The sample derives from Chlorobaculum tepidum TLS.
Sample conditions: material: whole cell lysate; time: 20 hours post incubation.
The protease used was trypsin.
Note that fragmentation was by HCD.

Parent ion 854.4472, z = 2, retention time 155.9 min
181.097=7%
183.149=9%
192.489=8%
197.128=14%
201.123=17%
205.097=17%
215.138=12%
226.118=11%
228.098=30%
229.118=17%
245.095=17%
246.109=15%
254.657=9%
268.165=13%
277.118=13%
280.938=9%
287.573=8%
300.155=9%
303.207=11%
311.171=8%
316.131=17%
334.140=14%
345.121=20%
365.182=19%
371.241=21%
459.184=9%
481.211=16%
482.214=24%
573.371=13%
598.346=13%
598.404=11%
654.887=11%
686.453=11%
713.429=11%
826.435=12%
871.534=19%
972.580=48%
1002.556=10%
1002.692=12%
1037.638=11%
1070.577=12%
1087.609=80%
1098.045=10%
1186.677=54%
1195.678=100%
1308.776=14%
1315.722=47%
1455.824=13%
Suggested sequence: TSGFEVDTNALTLLAR
How sure: 99%
Other candidates: none found
Modifications: none | Chemical formula: C74H122N20O26 | Error: -2.4 ppm | Matched intensity: 40% | Protein match: Coenzyme A biosynthesis bifunctional protein CoaBC (dfp, Q8KFW3) | Organism: Chlorobaculum tepidum | Precursor neutral mass: 1706.880 Da | Residues the ladder does not order: T1-G3, N9-A10, T12-R16
Annotation: 1087.609 = y10, 1186.677 = y11, 972.580 = y9, 1315.722 = y12, 228.098 = b3-H2O, 871.534 = y8, 316.131 = int GFE-H2O, 246.109 = b3, 334.140 = int GFE, 573.371 = y5, 1070.577 = y10-NH3, 686.453 = y6
Probable second peptide in the scan: GGM[Oxidation]TVSLSGVEAFLPGSQIDVKPVR/3 at m/z 854.12, with 371.241 = y3, 598.404 = y5, 713.429 = y6, 1195.678 = y11, 1455.824 = y13